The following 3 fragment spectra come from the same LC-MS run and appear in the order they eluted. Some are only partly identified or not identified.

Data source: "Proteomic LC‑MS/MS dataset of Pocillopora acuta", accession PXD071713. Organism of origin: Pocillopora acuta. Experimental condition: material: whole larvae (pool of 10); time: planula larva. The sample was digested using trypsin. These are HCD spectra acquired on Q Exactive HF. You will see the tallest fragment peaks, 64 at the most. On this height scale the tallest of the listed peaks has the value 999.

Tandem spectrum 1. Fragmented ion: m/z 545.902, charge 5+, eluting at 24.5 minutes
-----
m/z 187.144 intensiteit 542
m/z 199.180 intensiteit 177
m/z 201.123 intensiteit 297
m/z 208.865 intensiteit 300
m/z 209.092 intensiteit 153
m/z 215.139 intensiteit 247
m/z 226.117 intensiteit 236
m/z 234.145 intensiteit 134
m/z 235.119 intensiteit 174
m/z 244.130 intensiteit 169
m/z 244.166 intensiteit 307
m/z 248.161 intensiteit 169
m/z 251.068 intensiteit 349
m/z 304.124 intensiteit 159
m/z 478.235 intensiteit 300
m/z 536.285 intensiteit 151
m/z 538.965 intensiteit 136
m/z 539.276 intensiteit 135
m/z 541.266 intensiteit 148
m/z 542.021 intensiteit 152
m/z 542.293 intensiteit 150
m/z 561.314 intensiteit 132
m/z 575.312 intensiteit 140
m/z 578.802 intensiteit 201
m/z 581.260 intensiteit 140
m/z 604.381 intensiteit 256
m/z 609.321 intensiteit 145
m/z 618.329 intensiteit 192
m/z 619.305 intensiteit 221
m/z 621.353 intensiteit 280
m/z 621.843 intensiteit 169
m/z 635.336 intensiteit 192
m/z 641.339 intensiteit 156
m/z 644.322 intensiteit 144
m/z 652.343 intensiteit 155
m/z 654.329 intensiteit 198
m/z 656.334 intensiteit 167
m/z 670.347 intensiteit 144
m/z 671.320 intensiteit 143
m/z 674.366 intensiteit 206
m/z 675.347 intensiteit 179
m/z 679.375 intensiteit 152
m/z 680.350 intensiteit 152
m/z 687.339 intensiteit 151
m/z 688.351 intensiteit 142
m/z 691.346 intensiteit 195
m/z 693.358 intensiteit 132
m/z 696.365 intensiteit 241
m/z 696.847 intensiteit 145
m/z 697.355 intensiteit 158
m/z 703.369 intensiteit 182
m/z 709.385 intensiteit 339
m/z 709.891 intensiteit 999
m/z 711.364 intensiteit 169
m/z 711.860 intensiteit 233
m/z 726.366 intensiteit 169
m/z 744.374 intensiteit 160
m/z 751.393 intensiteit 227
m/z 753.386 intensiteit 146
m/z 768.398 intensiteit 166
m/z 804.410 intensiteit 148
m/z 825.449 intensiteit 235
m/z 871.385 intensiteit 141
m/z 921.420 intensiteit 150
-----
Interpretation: DKPHVNIGTIGHVDHGKTTLTAAITK with an M+1 precursor
Probability: 0.45
Alternatives: other, 0.55
What each peak is:
-----
m/z 187.144 intensiteit 542 <n/a>
m/z 199.180 intensiteit 177 <n/a>
m/z 201.123 intensiteit 297 <n/a>
m/z 208.865 intensiteit 300 <n/a>
m/z 209.092 intensiteit 153 <n/a>
m/z 215.139 intensiteit 247 <n/a>
m/z 226.117 intensiteit 236 <b2-H2O>
m/z 234.145 intensiteit 134 <n/a>
m/z 235.119 intensiteit 174 <n/a>
m/z 244.130 intensiteit 169 <b2>
m/z 244.166 intensiteit 307 <n/a>
m/z 248.161 intensiteit 169 <y2>
m/z 251.068 intensiteit 349 <n/a>
m/z 304.124 intensiteit 159 <n/a>
m/z 478.235 intensiteit 300 <b4>
m/z 536.285 intensiteit 151 <n/a>
m/z 538.965 intensiteit 136 <n/a>
m/z 539.276 intensiteit 135 <n/a>
m/z 541.266 intensiteit 148 <n/a>
m/z 542.021 intensiteit 152 <n/a>
m/z 542.293 intensiteit 150 <prec-NH3^5>
m/z 561.314 intensiteit 132 <n/a>
m/z 575.312 intensiteit 140 <n/a>
m/z 578.802 intensiteit 201 <n/a>
m/z 581.260 intensiteit 140 <n/a>
m/z 604.381 intensiteit 256 <n/a>
m/z 609.321 intensiteit 145 <n/a>
m/z 618.329 intensiteit 192 <n/a>
m/z 619.305 intensiteit 221 <n/a>
m/z 621.353 intensiteit 280 <y12++>
m/z 621.843 intensiteit 169 <n/a>
m/z 635.336 intensiteit 192 <b12++>
m/z 641.339 intensiteit 156 <n/a>
m/z 644.322 intensiteit 144 <n/a>
m/z 652.343 intensiteit 155 <n/a>
m/z 654.329 intensiteit 198 <n/a>
m/z 656.334 intensiteit 167 <n/a>
m/z 670.347 intensiteit 144 <n/a>
m/z 671.320 intensiteit 143 <n/a>
m/z 674.366 intensiteit 206 <n/a>
m/z 675.347 intensiteit 179 <n/a>
m/z 679.375 intensiteit 152 <n/a>
m/z 680.350 intensiteit 152 <n/a>
m/z 687.339 intensiteit 151 <n/a>
m/z 688.351 intensiteit 142 <n/a>
m/z 691.346 intensiteit 195 <b6>
m/z 693.358 intensiteit 132 <n/a>
m/z 696.365 intensiteit 241 <n/a>
m/z 696.847 intensiteit 145 <n/a>
m/z 697.355 intensiteit 158 <n/a>
m/z 703.369 intensiteit 182 <n/a>
m/z 709.385 intensiteit 339 <n/a>
m/z 709.891 intensiteit 999 <n/a>
m/z 711.364 intensiteit 169 <n/a>
m/z 711.860 intensiteit 233 <n/a>
m/z 726.366 intensiteit 169 <n/a>
m/z 744.374 intensiteit 160 <n/a>
m/z 751.393 intensiteit 227 <n/a>
m/z 753.386 intensiteit 146 <n/a>
m/z 768.398 intensiteit 166 <n/a>
m/z 804.410 intensiteit 148 <n/a>
m/z 825.449 intensiteit 235 <y16++>
m/z 871.385 intensiteit 141 <n/a>
m/z 921.420 intensiteit 150 <n/a>
-----

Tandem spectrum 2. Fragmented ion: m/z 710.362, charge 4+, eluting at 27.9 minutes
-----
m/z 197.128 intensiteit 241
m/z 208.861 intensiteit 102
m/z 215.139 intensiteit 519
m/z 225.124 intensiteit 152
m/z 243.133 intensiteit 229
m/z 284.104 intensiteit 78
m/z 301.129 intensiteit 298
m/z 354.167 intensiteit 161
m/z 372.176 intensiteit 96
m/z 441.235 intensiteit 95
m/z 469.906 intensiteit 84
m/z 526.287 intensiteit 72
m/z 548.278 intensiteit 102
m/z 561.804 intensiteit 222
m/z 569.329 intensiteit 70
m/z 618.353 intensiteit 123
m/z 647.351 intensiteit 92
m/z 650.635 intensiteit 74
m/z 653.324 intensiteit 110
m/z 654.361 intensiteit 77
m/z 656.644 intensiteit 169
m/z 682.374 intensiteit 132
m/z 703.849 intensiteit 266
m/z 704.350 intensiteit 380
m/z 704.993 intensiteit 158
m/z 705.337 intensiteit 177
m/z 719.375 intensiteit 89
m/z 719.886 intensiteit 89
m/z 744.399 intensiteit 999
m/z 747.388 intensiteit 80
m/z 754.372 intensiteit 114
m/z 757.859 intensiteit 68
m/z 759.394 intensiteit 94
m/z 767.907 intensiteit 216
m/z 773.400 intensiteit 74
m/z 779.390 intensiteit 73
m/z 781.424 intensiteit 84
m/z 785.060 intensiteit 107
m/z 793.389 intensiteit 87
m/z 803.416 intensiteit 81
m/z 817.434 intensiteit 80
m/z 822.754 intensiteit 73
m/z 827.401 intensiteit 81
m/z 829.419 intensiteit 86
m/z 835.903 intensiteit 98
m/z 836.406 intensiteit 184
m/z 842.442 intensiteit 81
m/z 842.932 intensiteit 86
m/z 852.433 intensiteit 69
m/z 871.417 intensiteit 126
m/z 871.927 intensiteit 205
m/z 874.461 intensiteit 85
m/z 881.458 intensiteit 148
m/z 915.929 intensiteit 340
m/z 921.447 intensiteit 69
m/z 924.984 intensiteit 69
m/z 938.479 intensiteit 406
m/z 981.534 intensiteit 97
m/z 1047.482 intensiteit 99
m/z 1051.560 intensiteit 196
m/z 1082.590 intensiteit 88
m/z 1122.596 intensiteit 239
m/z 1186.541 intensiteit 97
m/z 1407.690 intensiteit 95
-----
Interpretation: ELELDM[+15.9949]NKTNVNGGAIALGHPVGTSGAR with an M+1 precursor
Probability: 0.98
Alternatives: none found
Molecular formula: C118H197N37O42S
Theoretical neutral mass: 2836.4138 Da
Residues whose order the peaks leave open: E1-L2, D5-K8, N12-G13, G14-I16, G23-R28
What each peak is:
-----
m/z 197.128 intensiteit 241 <int PV>
m/z 208.861 intensiteit 102 <n/a>
m/z 215.139 intensiteit 519 <a2>
m/z 225.124 intensiteit 152 <b2-H2O>
m/z 243.133 intensiteit 229 <b2>
m/z 284.104 intensiteit 78 <n/a>
m/z 301.129 intensiteit 298 <n/a>
m/z 354.167 intensiteit 161 <b3-H2O>
m/z 372.176 intensiteit 96 <b3>
m/z 441.235 intensiteit 95 <y9++>
m/z 469.906 intensiteit 84 <n/a>
m/z 526.287 intensiteit 72 <y11++>
m/z 548.278 intensiteit 102 <y6>
m/z 561.804 intensiteit 222 <y12++>
m/z 569.329 intensiteit 70 <n/a>
m/z 618.353 intensiteit 123 <n/a>
m/z 647.351 intensiteit 92 <y7>
m/z 650.635 intensiteit 74 <n/a>
m/z 653.324 intensiteit 110 <n/a>
m/z 654.361 intensiteit 77 <n/a>
m/z 656.644 intensiteit 169 <n/a>
m/z 682.374 intensiteit 132 <y15++>
m/z 703.849 intensiteit 266 <n/a>
m/z 704.350 intensiteit 380 <n/a>
m/z 704.993 intensiteit 158 <n/a>
m/z 705.337 intensiteit 177 <n/a>
m/z 719.375 intensiteit 89 <n/a>
m/z 719.886 intensiteit 89 <n/a>
m/z 744.399 intensiteit 999 <y8>
m/z 747.388 intensiteit 80 <n/a>
m/z 754.372 intensiteit 114 <n/a>
m/z 757.859 intensiteit 68 <n/a>
m/z 759.394 intensiteit 94 <y17-NH3++>
m/z 767.907 intensiteit 216 <y17++>
m/z 773.400 intensiteit 74 <n/a>
m/z 779.390 intensiteit 73 <n/a>
m/z 781.424 intensiteit 84 <n/a>
m/z 785.060 intensiteit 107 <y24+++>
m/z 793.389 intensiteit 87 <n/a>
m/z 803.416 intensiteit 81 <n/a>
m/z 817.434 intensiteit 80 <y18++>
m/z 822.754 intensiteit 73 <y25+++>
m/z 827.401 intensiteit 81 <n/a>
m/z 829.419 intensiteit 86 <n/a>
m/z 835.903 intensiteit 98 <n/a>
m/z 836.406 intensiteit 184 <n/a>
m/z 842.442 intensiteit 81 <n/a>
m/z 842.932 intensiteit 86 <n/a>
m/z 852.433 intensiteit 69 <n/a>
m/z 871.417 intensiteit 126 <n/a>
m/z 871.927 intensiteit 205 <n/a>
m/z 874.461 intensiteit 85 <y19++>
m/z 881.458 intensiteit 148 <y9>
m/z 915.929 intensiteit 340 <n/a>
m/z 921.447 intensiteit 69 <y10-NH3>
m/z 924.984 intensiteit 69 <y20++>
m/z 938.479 intensiteit 406 <y10>
m/z 981.534 intensiteit 97 <n/a>
m/z 1047.482 intensiteit 99 <n/a>
m/z 1051.560 intensiteit 196 <y11>
m/z 1082.590 intensiteit 88 <n/a>
m/z 1122.596 intensiteit 239 <y12>
m/z 1186.541 intensiteit 97 <b10-H2O>
m/z 1407.690 intensiteit 95 <n/a>
-----

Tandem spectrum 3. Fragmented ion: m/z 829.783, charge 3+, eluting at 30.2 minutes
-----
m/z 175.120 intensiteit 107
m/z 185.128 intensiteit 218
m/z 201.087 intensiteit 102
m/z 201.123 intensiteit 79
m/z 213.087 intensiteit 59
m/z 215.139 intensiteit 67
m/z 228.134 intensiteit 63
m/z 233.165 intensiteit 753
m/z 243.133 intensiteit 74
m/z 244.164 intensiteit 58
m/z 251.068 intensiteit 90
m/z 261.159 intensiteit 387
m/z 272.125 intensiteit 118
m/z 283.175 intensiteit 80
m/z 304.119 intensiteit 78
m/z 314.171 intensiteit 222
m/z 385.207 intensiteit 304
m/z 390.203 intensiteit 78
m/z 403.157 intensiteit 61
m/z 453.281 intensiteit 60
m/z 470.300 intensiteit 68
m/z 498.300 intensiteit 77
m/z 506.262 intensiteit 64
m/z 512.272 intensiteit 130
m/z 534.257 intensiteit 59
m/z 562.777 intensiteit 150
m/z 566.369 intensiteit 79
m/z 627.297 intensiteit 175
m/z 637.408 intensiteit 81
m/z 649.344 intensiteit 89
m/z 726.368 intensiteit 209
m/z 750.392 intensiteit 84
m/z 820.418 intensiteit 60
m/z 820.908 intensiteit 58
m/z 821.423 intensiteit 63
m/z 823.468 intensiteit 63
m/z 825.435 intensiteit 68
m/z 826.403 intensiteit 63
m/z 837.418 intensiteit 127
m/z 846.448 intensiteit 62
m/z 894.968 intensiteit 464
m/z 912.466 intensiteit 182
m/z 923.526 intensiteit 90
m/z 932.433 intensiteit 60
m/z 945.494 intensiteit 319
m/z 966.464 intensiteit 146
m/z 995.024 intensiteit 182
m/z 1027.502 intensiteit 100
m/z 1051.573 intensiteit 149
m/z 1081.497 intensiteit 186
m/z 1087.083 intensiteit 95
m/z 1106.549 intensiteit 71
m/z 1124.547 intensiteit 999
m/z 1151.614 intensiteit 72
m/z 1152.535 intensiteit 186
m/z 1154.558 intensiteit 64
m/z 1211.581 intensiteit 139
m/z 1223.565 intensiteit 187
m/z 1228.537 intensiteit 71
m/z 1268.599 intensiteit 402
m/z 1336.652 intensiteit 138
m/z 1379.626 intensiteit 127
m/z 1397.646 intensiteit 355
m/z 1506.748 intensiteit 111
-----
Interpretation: IAEAIVTPGKGILAADESTGTMGKR with an M+1 precursor
Probability: 0.99
Alternatives: none found
Molecular formula: C106H184N30O36S
Theoretical neutral mass: 2485.3210 Da
Protein match: Fructose-bisphosphate aldolase (pdam_00014194, A0A3M6V532)
Residues whose order the peaks leave open: I1-A2, G9-K10, G11-I12, G20-K24
What each peak is:
-----
m/z 175.120 intensiteit 107 <y1>
m/z 185.128 intensiteit 218 <b2>
m/z 201.087 intensiteit 102 <n/a>
m/z 201.123 intensiteit 79 <n/a>
m/z 213.087 intensiteit 59 <n/a>
m/z 215.139 intensiteit 67 <n/a>
m/z 228.134 intensiteit 63 <n/a>
m/z 233.165 intensiteit 753 <n/a>
m/z 243.133 intensiteit 74 <n/a>
m/z 244.164 intensiteit 58 <n/a>
m/z 251.068 intensiteit 90 <n/a>
m/z 261.159 intensiteit 387 <n/a>
m/z 272.125 intensiteit 118 <int AEA>
m/z 283.175 intensiteit 80 <int PGK>
m/z 304.119 intensiteit 78 <n/a>
m/z 314.171 intensiteit 222 <b3>
m/z 385.207 intensiteit 304 <b4>
m/z 390.203 intensiteit 78 <n/a>
m/z 403.157 intensiteit 61 <n/a>
m/z 453.281 intensiteit 60 <int PGKGI>
m/z 470.300 intensiteit 68 <a5>
m/z 498.300 intensiteit 77 <b5>
m/z 506.262 intensiteit 64 <n/a>
m/z 512.272 intensiteit 130 <n/a>
m/z 534.257 intensiteit 59 <n/a>
m/z 562.777 intensiteit 150 <n/a>
m/z 566.369 intensiteit 79 <int PGKGIL>
m/z 627.297 intensiteit 175 <n/a>
m/z 637.408 intensiteit 81 <n/a>
m/z 649.344 intensiteit 89 <y6>
m/z 726.368 intensiteit 209 <n/a>
m/z 750.392 intensiteit 84 <y7>
m/z 820.418 intensiteit 60 <n/a>
m/z 820.908 intensiteit 58 <n/a>
m/z 821.423 intensiteit 63 <n/a>
m/z 823.468 intensiteit 63 <n/a>
m/z 825.435 intensiteit 68 <n/a>
m/z 826.403 intensiteit 63 <n/a>
m/z 837.418 intensiteit 127 <y8>
m/z 846.448 intensiteit 62 <y17++>
m/z 894.968 intensiteit 464 <y18++>
m/z 912.466 intensiteit 182 <n/a>
m/z 923.526 intensiteit 90 <n/a>
m/z 932.433 intensiteit 60 <n/a>
m/z 945.494 intensiteit 319 <y19++>
m/z 966.464 intensiteit 146 <y9>
m/z 995.024 intensiteit 182 <y20++>
m/z 1027.502 intensiteit 100 <n/a>
m/z 1051.573 intensiteit 149 <y21++>
m/z 1081.497 intensiteit 186 <y10>
m/z 1087.083 intensiteit 95 <y22++>
m/z 1106.549 intensiteit 71 <n/a>
m/z 1124.547 intensiteit 999 <n/a>
m/z 1151.614 intensiteit 72 <y23++>
m/z 1152.535 intensiteit 186 <y11>
m/z 1154.558 intensiteit 64 <n/a>
m/z 1211.581 intensiteit 139 <n/a>
m/z 1223.565 intensiteit 187 <y12>
m/z 1228.537 intensiteit 71 <n/a>
m/z 1268.599 intensiteit 402 <n/a>
m/z 1336.652 intensiteit 138 <y13>
m/z 1379.626 intensiteit 127 <n/a>
m/z 1397.646 intensiteit 355 <n/a>
m/z 1506.748 intensiteit 111 <y15>
-----